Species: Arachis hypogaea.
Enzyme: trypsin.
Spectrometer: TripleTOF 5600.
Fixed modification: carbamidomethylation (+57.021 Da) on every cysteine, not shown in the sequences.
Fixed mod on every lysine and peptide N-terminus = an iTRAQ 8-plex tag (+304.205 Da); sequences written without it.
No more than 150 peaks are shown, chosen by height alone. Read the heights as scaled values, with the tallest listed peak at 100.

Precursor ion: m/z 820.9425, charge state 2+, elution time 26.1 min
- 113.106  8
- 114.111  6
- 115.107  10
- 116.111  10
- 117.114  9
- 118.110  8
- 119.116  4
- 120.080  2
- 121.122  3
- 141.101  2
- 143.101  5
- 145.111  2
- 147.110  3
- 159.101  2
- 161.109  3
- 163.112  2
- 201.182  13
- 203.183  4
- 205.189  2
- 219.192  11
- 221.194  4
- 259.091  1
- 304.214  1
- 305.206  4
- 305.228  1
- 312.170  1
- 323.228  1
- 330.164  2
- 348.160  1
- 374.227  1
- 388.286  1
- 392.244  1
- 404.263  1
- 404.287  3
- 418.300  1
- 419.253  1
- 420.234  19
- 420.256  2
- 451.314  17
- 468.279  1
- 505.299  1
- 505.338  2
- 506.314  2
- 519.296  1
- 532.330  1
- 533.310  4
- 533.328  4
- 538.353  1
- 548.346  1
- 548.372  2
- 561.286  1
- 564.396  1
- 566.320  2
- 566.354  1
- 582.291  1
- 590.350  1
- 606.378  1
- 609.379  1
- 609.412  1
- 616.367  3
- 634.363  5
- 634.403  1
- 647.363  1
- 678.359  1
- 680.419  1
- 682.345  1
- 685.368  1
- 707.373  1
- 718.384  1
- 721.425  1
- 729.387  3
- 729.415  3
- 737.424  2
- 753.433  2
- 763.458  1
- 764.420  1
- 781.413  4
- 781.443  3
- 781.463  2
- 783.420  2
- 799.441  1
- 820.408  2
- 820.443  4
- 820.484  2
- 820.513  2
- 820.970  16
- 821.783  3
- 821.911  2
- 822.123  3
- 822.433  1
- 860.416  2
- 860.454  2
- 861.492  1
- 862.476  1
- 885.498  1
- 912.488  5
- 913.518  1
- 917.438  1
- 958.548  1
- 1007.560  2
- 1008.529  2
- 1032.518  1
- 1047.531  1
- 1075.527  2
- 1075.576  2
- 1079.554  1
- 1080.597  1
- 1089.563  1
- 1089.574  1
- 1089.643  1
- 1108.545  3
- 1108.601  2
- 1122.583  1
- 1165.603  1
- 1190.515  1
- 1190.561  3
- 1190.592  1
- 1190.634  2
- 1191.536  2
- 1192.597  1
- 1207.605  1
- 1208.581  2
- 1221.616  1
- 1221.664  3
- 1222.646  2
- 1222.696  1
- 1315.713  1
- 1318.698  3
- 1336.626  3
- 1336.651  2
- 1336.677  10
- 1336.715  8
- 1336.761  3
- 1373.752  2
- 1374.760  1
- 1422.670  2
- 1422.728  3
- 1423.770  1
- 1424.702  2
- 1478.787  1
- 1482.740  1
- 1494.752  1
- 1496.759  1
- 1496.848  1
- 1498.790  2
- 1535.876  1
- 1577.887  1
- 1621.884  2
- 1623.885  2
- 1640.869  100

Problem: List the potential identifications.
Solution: DLTFMYDK
Confidence in the match: 0.99

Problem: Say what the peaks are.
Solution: [(451.314, "y1"), (566.354, "y2"), (729.415, "y3"), (860.454, "y4"), (1108.545, "y6"), (1221.664, "y7"), (420.234, "b1"), (533.328, "b2"), (634.363, "b3"), (781.443, "b4"), (912.488, "b5"), (1075.527, "b6"), (1190.561, "b7"), (548.346, "y2-H2O"), (616.367, "b3-H2O"), (392.244, "a1"), (505.338, "a2"), (606.378, "a3"), (113.106, "tag reporter"), (114.111, "tag reporter"), (115.107, "tag reporter"), (116.111, "tag reporter"), (117.114, "tag reporter"), (118.110, "tag reporter"), (119.116, "tag reporter"), (121.122, "tag reporter")]

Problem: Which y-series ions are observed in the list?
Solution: y1, y2, y3, y4, y6 and y7.